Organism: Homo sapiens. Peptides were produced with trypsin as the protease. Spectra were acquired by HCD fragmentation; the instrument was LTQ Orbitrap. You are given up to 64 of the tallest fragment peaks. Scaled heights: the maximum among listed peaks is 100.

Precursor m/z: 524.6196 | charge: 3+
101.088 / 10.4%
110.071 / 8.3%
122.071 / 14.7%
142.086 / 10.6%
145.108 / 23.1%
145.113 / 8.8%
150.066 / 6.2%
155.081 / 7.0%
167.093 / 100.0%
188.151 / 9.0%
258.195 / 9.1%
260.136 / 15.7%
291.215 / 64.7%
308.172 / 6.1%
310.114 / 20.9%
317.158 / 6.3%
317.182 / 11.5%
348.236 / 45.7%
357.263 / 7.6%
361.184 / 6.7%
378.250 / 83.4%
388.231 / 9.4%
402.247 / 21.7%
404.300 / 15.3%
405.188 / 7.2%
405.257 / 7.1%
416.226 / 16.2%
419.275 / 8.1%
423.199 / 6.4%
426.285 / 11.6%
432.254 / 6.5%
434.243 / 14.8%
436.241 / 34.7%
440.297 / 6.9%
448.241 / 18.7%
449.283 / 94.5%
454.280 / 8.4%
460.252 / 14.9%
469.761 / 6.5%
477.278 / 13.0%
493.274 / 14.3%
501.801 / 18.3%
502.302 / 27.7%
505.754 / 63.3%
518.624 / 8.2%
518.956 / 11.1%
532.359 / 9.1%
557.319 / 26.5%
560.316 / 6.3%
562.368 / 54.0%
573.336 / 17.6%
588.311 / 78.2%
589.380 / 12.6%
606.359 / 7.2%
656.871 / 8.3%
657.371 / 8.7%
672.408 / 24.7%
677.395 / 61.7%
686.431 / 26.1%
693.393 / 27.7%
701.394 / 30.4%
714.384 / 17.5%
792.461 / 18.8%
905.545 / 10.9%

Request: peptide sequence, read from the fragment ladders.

Precursor m/z = 524.6196, charge = 3+, neutral mass = 1570.837 Da.

We read the y series from the C-terminus, starting from water plus a proton (19.018):
y1 291.215: +272.197 = K(+144.10)
y2 348.236: +57.021 = G
y3 449.283: +101.047 = T
y4 562.368: +113.085 = L/I
y5 677.395: +115.027 = D
From the last y ion up to MH+: 894.45 = a gap, left open

In the b series, reading runs from the N-terminus and begins at a proton (1.007):
b1 260.136: +259.129 = D with the terminal +144.10
b2 361.184: +101.048 = T
b3 460.252: +99.068 = V
b4 588.311: +128.059 = Q
b5 701.394: +113.083 = L/I

Between the cleavages of b 701.394 and y 677.395, by the precursor mass: 194.06 = H(+57.02)

The peptide matched here is [iTRAQ4plex]-DTVQIH[Carbamidomethyl]DITGK[iTRAQ4plex]; its mass is calculated as 1570.856 Da. The steps do not tell L from I, so the letters chosen there are not shown by the ladders.

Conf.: fairly high, 90%
Assignments: H immonium 110.07, tag ion 145.11, b1 260.14, y1 291.22, IH[Carbamidomethyl] internal 308.17, H[Carbamidomethyl]D internal 310.11, y2 348.24, b2 361.18, IH[Carbamidomethyl]D internal 423.20, a3 432.25, y6^2 436.24, b6^2 448.24, y3 449.28, b3 460.25, b7^2 505.75, parent-18^3 518.62, parent-18^3 M+1 518.96, a4 560.32, y4 562.37, b4 588.31, y10^2 656.87, y10^2 M+1 657.37, y5 677.40, b5 701.39